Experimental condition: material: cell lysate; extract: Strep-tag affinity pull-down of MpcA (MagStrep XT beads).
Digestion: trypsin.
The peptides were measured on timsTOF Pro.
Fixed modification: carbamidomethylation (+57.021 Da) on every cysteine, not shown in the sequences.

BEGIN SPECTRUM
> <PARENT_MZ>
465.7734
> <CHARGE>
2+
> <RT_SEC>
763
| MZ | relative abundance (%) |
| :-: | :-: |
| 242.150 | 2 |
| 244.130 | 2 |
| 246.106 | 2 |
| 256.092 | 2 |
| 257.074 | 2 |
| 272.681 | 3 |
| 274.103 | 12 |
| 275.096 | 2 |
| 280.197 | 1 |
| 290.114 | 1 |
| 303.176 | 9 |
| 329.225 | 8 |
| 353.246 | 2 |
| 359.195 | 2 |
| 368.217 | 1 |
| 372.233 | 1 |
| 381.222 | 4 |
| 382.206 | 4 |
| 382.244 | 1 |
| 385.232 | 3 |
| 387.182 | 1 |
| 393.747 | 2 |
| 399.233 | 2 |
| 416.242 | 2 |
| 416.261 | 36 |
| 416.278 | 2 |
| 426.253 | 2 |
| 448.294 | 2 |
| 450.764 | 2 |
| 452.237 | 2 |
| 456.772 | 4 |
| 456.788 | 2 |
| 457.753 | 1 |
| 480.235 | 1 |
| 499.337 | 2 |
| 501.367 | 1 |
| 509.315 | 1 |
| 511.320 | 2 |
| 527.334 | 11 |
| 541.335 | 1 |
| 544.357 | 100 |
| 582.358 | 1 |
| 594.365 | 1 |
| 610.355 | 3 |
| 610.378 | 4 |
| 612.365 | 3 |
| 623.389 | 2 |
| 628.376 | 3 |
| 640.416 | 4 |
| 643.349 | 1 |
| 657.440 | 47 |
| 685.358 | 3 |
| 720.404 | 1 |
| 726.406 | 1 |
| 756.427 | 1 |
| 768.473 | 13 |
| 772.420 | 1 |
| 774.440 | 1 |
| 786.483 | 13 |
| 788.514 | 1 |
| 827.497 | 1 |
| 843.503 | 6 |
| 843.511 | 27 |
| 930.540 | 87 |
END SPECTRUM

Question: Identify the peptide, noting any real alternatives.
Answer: SGEIKLQR - confident

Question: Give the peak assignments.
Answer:
303.176	y2
416.261	y3
544.357	y4
272.681	y4++
657.440	y5
329.225	y5++
786.483	y6
393.747	y6++
843.503	y7
274.103	b3
387.182	b4
628.376	b6
756.427	b7
399.233	y3-NH3
527.334	y4-NH3
640.416	y5-NH3
768.473	y6-H2O
385.232	y6-NH3++
256.092	b3-H2O
610.355	b6-H2O
246.106	a3
359.195	a4
456.772	parent-H2O++
930.540	parent
242.150	internal-LQ

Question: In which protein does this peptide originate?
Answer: Transcription termination/antitermination protein NusA (nusA, Q57AA2), residues 58 to 65.

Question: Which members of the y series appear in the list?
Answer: y2, y3, y4, y5, y6 and y7.

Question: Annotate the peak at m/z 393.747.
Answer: Ion y6++ is the peak at m/z 393.747: the last 6 residues (EIKLQR), charge 2+.